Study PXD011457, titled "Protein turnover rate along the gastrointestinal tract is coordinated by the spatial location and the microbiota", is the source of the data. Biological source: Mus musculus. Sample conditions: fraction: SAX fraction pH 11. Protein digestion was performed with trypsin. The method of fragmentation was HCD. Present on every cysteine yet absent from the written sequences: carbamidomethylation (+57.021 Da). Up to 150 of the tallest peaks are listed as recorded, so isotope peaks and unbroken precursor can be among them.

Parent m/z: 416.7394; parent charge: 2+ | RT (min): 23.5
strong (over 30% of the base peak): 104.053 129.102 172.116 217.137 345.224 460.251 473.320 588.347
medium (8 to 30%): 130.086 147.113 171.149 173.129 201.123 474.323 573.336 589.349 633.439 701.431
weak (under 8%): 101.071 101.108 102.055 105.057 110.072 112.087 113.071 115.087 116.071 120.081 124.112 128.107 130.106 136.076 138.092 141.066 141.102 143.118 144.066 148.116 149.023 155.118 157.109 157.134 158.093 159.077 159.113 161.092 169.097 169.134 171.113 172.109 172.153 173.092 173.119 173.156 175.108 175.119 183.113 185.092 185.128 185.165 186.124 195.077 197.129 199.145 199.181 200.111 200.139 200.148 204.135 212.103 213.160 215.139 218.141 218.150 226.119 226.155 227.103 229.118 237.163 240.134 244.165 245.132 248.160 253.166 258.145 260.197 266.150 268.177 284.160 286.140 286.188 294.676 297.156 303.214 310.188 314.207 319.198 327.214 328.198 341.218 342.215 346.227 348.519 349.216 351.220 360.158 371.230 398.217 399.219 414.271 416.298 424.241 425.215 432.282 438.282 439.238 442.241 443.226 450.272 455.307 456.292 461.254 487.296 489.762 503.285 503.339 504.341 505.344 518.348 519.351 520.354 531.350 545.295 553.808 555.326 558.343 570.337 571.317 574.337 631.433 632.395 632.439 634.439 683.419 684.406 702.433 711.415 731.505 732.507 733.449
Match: MLDGLRK (95%)
Modifications: none
Calculated mass: 831.4637 Da
Precursor mass error: +0.7 ppm
Intensity explained: 54%
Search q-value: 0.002
Source protein: 116 kDa U5 small nuclear ribonucleoprotein component (Eftud2, O08810)
Organism: Mus musculus
Measured neutral mass: 831.464 Da
Peak labels: immonium K (101.108); immonium M (104.053); immonium M isotope (105.057); immonium R-NH3 (112.087); y1-H2O (129.102); y1-NH3 (130.086); y1-H2O isotope (130.106); internal GL-CO (143.118); y1 (147.113); y1 isotope (148.116); internal GL (171.113); internal LD-CO (201.123); a2 (217.137); a2 isotope (218.141); internal LD (229.118); y4++ (237.163); b2 (245.132); internal LDG (286.140); y2-NH3 (286.188); y5++ (294.676); y2 (303.214); internal GLR (327.214); y6-H2O++ (342.215); y6++ (351.220); b3 (360.158); internal DGLR (442.241); y4-H2O (455.307); y4-NH3 (456.292); y4 (473.320); y4 isotope (474.323); y5-H2O (570.337); y5-NH3 (571.317); y5 (588.347); y5 isotope (589.349); y6-H2O (683.419); y6-NH3 (684.406); y6 (701.431); y6 isotope (702.433)